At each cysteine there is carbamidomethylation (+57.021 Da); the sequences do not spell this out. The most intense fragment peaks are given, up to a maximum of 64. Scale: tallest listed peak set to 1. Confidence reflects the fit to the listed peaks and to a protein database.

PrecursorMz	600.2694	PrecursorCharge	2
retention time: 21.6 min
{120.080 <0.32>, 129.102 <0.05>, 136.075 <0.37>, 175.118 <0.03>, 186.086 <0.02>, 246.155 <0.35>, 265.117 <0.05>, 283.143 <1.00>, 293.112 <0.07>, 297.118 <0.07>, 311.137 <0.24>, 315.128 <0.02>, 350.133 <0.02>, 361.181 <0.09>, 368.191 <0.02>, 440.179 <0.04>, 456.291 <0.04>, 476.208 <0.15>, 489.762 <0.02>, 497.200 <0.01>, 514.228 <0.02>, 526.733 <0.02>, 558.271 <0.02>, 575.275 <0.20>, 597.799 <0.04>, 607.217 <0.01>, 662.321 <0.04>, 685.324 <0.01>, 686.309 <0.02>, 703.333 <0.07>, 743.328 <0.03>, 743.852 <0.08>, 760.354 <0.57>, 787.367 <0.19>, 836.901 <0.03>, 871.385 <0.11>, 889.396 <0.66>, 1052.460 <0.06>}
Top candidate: FYEGQVDDAR
Probability correct: 99%
Elemental formula: C52H74N14O19
Theoretical neutral mass: 1198.5255 Da
Error: -1.0 ppm
Intensity explained: 89%
Backbone bonds with an ion: 9 of 9
Observed mass: 1198.524 Da
Peaks accounted for:
120.080 Imm-F
136.075 Imm-Y
175.118 y1
186.086 internal GQ
246.155 y2
265.117 internal YE-CO
283.143 a2
293.112 internal YE
297.118 internal EGQ-H2O
311.137 b2
315.128 internal EGQ
350.133 internal YEG
361.181 y3
440.179 b3
476.208 y4
497.200 b4
526.733 y9++
575.275 y5
685.324 y6-H2O
686.309 y6-NH3
703.333 y6
743.328 y7-NH3
760.354 y7
871.385 y8-H2O
889.396 y8
1052.460 y9

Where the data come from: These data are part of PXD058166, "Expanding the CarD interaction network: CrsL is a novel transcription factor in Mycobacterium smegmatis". The sample was obtained from Mycolicibacterium smegmatis. Anti-FLAG M2 resin immunoprecipitation from lysates, elution with 3x FLAG peptide, tryptic digestion; nanoLC on Acclaim PepMap100 50 cm column coupled to Orbitrap Fusion Lumos, label-free. Experimental condition: material: cells; genotype: CarD-FLAG; treatment: anhydrotetracycline induction; dose: 1 ng/mL anhydrotetracycline; time: stationary phase (24 h); medium: Middlebrook 7H9 with 0.2% glycerol and 0.05% Tween 80; extract: anti-FLAG immunoprecipitation eluate. For digestion, trypsin was used. The peptide ions were fragmented by HCD; the mass spectrometer was Orbitrap Fusion Lumos.